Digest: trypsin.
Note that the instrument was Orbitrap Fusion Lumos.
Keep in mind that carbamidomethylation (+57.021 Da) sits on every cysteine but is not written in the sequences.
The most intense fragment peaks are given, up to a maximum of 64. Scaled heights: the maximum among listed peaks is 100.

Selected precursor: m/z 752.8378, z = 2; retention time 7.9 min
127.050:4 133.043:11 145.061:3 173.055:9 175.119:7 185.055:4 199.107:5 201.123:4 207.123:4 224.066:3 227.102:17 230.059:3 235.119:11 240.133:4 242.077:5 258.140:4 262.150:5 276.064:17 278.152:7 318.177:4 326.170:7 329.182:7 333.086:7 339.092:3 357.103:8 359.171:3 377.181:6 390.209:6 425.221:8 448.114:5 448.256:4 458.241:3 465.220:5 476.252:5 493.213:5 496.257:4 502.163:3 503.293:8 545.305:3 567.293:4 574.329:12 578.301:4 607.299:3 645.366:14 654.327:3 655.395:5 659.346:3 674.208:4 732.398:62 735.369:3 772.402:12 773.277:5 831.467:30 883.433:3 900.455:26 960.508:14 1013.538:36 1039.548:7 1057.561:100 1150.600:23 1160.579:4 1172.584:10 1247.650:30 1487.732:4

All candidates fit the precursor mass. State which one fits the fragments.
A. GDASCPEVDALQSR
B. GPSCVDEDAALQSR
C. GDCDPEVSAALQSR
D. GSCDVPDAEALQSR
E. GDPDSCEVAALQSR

C, which is GDCDPEVSAALQSR.

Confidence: firm
What each peak is: 133.043 imm C(cam) | 145.061 a2+ | 173.055 b2+ | 175.119 y1+ | 199.107 internal PE-CO | 227.102 internal PE | 262.150 y2+ | 276.064 internal DC | 326.170 internal PEV | 329.182 internal LQS | 333.086 b3+ | 390.209 y3+ | 448.114 b4+ | 503.293 y4+ | 574.329 y5+ | 645.366 y6+ | 674.208 b6+ | 732.398 y7+ | 773.277 b7+ | 831.467 y8+ | 960.508 y9+ | 1039.548 y10-H2O+ | 1057.561 y10+ | 1172.584 y11+